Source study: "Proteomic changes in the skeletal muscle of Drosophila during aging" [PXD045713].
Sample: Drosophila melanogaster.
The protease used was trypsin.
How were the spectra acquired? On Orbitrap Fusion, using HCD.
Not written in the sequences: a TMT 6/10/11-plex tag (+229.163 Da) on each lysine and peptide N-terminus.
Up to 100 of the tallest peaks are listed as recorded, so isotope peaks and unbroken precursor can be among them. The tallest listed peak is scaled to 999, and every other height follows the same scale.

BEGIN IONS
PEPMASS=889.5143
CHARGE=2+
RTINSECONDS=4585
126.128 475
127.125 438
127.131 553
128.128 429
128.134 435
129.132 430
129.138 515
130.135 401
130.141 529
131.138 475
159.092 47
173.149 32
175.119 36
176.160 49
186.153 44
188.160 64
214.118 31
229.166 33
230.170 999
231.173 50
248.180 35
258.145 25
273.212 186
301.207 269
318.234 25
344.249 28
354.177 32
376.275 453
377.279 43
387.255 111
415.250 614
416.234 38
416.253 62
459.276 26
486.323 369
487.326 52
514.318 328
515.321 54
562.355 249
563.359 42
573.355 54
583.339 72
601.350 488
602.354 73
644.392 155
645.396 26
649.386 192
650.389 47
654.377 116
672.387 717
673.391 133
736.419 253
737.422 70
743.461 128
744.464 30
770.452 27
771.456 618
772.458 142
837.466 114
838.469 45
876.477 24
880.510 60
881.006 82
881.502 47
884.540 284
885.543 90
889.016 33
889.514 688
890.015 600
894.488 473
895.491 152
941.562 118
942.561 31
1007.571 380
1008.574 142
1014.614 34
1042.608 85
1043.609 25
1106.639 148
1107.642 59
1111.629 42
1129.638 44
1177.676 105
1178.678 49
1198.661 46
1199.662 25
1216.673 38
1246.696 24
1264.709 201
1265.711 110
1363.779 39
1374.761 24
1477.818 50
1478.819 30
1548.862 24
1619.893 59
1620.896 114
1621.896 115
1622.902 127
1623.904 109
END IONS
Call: ANVSAVLGTSSWK
Posterior probability: 99%
Modified residues: only the fixed ones
Chemical formula: C74[13C]8H134N18[15N]2O23
Monoisotopic mass: 1777.0140 Da
Precursor error: +0.0 ppm
Protein match: Sodium/calcium exchanger Calx (Calx, Q9VDG5)
Residues: 709-721
Species: Drosophila melanogaster
Fragment assignments:
ion	m/z
reporter ion	126.128
reporter ion	127.125
reporter ion	127.131
reporter ion	128.128
reporter ion	128.134
reporter ion	129.132
reporter ion	129.138
reporter ion	130.135
reporter ion	130.141
reporter ion	131.138
immonium W	159.092
internal NV	214.118
tag ion	230.170
tag ion+i	231.173
internal VSA	258.145
a1	273.212
b1	301.207
y1	376.275
y1+i	377.279
a2	387.255
b2	415.250
b2+i	416.253
a3	486.323
a3+i	487.326
b3	514.318
b3+i	515.321
y2	562.355
y2+i	563.359
a4	573.355
b4-H2O	583.339
b4	601.350
b4+i	602.354
a5	644.392
a5+i	645.396
y3	649.386
y3+i	650.389
b5-H2O	654.377
b5	672.387
b5+i	673.391
y4	736.419
y4+i	737.422
a6	743.461
a6+i	744.464
b6	771.456
b6+i	772.458
y5	837.466
y5+i	838.469
y6-H2O	876.477
precursor-H2O^2	880.510
precursor-NH3^2	881.006
precursor-NH3^2+i	881.502
b7	884.540
b7+i	885.543
precursor^2	889.514
precursor^2+i	890.015
y6	894.488
y6+i	895.491
b8	941.562
b8+i	942.561
y7	1007.571
y7+i	1008.574
a9	1014.614
b9	1042.608
b9+i	1043.609
y8	1106.639
y8+i	1107.642
b10-H2O	1111.629
b10	1129.638
y9	1177.676
y9+i	1178.678
b11-H2O	1198.661
b11-H2O+i	1199.662
b11	1216.673
y10-H2O	1246.696
y10	1264.709
y10+i	1265.711
y11	1363.779
y12	1477.818
y12+i	1478.819